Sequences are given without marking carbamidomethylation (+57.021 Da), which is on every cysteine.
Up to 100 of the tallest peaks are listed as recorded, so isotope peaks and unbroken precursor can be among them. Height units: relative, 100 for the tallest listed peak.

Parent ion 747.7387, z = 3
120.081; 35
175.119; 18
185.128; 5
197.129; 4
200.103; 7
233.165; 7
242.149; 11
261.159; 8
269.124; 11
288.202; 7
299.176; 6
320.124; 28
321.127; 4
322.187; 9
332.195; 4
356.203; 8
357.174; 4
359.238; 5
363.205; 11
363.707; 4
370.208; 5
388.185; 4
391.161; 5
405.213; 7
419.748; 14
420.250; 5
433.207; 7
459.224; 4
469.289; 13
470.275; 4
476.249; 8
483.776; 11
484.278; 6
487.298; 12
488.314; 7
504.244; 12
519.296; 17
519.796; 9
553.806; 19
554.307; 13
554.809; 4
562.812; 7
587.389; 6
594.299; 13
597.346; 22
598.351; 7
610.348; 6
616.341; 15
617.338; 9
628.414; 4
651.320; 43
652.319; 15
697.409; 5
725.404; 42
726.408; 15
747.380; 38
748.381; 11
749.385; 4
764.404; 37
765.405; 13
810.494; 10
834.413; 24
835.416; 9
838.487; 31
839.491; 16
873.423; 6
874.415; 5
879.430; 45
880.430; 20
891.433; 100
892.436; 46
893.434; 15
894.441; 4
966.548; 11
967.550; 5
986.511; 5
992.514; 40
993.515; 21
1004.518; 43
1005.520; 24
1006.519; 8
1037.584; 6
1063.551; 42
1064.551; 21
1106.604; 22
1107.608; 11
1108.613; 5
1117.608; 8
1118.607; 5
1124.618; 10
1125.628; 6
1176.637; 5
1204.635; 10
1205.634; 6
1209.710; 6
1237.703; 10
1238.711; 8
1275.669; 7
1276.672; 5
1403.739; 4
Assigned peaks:
  175.119 y1
  288.202 y2
  359.238 y3
  487.298 y4
  616.341 y5
  834.413 y7
  891.433 y8
  1004.518 y9
  1117.608 y10
  1204.635 y11
  1275.669 y12
  1403.739 y13
  356.203 b3
  469.289 b4
  597.346 b5
  299.176 b5++
  725.404 b6
  363.205 b6++
  838.487 b7
  419.748 b7++
  966.548 b8
  483.776 b8++
  1037.584 b9
  519.296 b9++
  1124.618 b10
  562.812 b10++
  1237.703 b11
  470.275 y4-NH3
  873.423 y8-H2O
  874.415 y8-NH3
  986.511 y9-H2O
  1106.604 b10-H2O
  553.806 b10-H2O++
  610.348 b11-H2O++
  697.409 a6
  810.494 a7
  1209.710 a11
  185.128 internal AL
  200.103 internal AQ
  242.149 internal QL
  370.208 internal QLQ
  363.707 b6++ isotope
  420.250 b7++ isotope
  484.278 b8++ isotope
  519.796 b9++ isotope
  554.307 b10-H2O++ isotope
  554.809 b10-H2O++ 2nd isotope
  598.351 b5 isotope
  726.408 b6 isotope
  835.416 y7 isotope
  839.491 b7 isotope
  892.436 y8 isotope
  893.434 y8 2nd isotope
  894.441 y8 3rd isotope
  967.550 b8 isotope
  1005.520 y9 isotope
  1006.519 y9 2nd isotope
  1107.608 b10-H2O isotope
  1108.613 b10-H2O 2nd isotope
  1118.607 y10 isotope
  1125.628 b10 isotope
  1205.634 y11 isotope
  1238.711 b11 isotope
  1276.672 y12 isotope
Assignment: RAQLQQIQASLLGSMEQALR (confidence 99%)
Elemental formula: C94H165N31O30S
Calculated mass: 2240.2059 Da
Bond coverage: 16 of 19
Source protein: Hexokinase-3 (HK3, P52790)
Position in protein: 44-63
Taxon: Homo sapiens
Observed mass: 2240.194 Da
Looks chimeric with: GDFLALDLGGTNFR (2+, m/z 748.38): b3 320.124, y2 322.187, b4 433.207, b5 504.244, y5 594.299, y6 651.320, y7 764.404, y8 879.430, y9 992.514, y10 1063.551, y11 1176.637

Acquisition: Organism(s): Homo sapiens. Ion dissociation was performed by HCD.